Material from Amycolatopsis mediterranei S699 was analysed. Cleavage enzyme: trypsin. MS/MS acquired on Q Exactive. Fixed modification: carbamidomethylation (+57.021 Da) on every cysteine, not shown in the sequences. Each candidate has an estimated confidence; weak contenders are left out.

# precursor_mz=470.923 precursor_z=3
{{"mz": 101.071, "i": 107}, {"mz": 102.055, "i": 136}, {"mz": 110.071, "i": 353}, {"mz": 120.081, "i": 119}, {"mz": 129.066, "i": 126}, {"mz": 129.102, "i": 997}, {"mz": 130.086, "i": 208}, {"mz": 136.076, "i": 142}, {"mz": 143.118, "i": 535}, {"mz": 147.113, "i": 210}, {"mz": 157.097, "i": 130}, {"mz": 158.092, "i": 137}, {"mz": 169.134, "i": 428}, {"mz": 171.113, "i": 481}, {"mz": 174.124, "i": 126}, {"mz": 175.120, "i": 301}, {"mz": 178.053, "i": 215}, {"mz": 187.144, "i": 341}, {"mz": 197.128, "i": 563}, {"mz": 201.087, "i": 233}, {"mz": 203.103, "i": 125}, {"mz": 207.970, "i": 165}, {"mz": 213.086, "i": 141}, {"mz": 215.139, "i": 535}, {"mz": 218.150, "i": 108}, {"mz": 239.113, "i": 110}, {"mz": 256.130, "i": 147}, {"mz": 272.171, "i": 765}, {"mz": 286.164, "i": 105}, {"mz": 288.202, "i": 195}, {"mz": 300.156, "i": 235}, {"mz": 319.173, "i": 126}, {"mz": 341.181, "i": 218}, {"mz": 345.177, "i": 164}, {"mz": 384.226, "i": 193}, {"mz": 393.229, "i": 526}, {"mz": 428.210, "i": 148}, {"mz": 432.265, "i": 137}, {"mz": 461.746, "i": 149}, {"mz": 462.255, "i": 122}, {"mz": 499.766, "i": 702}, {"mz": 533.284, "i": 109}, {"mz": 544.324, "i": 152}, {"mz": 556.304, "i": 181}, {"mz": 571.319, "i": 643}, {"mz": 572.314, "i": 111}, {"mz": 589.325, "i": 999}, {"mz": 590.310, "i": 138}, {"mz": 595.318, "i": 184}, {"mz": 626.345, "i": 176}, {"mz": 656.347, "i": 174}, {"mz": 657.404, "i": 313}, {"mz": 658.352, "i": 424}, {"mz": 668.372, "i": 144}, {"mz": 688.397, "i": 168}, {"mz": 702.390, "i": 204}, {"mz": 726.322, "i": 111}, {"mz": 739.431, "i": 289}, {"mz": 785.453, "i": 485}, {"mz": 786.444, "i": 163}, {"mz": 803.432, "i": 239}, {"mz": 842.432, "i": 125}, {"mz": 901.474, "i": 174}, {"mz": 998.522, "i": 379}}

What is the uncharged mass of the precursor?
The neutral mass is 1409.747 Da, from (m/z − 1.00728) × 3.

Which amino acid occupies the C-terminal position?
Arginine, R.

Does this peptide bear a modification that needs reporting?
No modifications to list.

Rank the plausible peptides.
VAELPDKSPGELR
Posterior probability: 99%

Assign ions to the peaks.
499.77	y9 2+
571.32	y5
143.12	a2
171.11	b2
658.35	y6
998.52	y9
175.12	y1
300.16	b3
341.18	PDK internal
288.20	y2
556.30	y10 2+
901.47	y8
656.35	y12 2+
786.44	y7
428.21	PDKS internal
158.09	y1-NH3
102.06	immonium E
286.16	y5 2+

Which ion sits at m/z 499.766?
m/z 499.766 is labelled y9 2+, which refers to the last 9 residues (PDKSPGELR), charge 2+.

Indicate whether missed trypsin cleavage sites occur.
Uncut after K7; total 1.

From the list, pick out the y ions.
y1, y2, y5, y6, y7, y8, y9, y10 and y12.

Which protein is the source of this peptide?
Heat-inducible transcription repressor HrcA (hrcA, A0A9R0P318), residues 198 to 210.